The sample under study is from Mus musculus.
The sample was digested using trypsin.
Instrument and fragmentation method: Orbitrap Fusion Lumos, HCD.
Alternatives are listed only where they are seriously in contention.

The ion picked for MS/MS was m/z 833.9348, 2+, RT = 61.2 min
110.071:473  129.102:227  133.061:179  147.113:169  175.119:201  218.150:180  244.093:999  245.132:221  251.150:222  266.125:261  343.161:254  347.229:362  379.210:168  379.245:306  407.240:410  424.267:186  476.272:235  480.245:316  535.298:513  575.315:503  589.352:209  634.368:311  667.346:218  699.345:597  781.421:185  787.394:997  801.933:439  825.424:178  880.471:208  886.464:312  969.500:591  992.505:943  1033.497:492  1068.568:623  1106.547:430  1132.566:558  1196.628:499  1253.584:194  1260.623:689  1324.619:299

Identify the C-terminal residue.
R (arginine).

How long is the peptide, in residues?
Length: 15 residues.

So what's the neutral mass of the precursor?
A neutral mass of 1665.855 Da follows from (m/z − 1.00728) × 2.

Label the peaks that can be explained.
787.394	y(7)
1260.623	y(11)
1068.568	y(10)-64
699.345	y(12)^2
969.500	y(9)-64
1132.566	y(10)
535.298	b(5)
575.315	y(5)
1196.628	y(11)-64
1033.497	y(9)
110.071	immonium H
801.933	precursor-64^2
407.240	b(4)
886.464	y(8)
634.368	b(6)
379.245	a(4)
266.125	internal HQ
129.102	a(2)
251.150	internal LH
667.346	y(12)-64^2
880.471	b(8)
175.119	y(1)
825.424	precursor-17^2
379.210	internal LHQ

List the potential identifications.
GVLHQVM[Oxidation]VPDSEALR
Probability: 0.99

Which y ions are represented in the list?
y1, y5, y7, y8, y9, y10, y11 and y12.

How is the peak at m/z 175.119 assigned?
The ion observed at m/z 175.119 is y(1). It represents the last residue (R), charge 1+.